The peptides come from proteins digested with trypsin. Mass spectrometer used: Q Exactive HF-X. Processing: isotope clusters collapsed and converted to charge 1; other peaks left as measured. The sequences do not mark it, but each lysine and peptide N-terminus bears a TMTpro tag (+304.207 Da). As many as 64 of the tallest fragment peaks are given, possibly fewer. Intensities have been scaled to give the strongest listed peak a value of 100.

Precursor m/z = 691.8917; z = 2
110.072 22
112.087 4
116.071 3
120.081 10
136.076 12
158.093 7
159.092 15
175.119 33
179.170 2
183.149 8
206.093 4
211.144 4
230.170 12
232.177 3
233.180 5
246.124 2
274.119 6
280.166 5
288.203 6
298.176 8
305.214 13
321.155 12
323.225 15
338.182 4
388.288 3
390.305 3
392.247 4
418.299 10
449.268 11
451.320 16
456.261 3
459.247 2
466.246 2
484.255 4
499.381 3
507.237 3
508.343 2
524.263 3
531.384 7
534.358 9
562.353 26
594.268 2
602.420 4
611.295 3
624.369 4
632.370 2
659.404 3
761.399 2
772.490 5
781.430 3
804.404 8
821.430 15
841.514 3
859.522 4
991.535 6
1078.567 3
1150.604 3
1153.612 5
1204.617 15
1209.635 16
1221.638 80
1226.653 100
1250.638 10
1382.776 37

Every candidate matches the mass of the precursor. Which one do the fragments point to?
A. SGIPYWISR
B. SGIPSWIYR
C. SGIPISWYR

SGIPISWYR, labeled C. Matched b and y ion counts: 7 for A, 8 for B and 12 for C.

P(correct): 99%
Fragment ions: 112.087 is immonium R-NH3; 136.076 is immonium Y; 158.093 is y1-NH3+; 159.092 is immonium W; 175.119 is y1+; 280.166 is internal-PIS-H2O; 298.176 is internal-PIS; 305.214 is whole tag; 321.155 is y2-NH3+; 338.182 is y2+; 392.247 is b1+; 449.268 is b2+; 459.247 is y7-NH3++; 484.255 is internal-PISW; 507.237 is y3-NH3+; 524.263 is y3+; 534.358 is a3+; 562.353 is b3+; 594.268 is y4-NH3+; 611.295 is y4+; 659.404 is b4+; 772.490 is b5+; 804.404 is y6-NH3+; 821.430 is y6+; 841.514 is b6-H2O+; 859.522 is b6+; 991.535 is y8+; 1382.776 is precursor+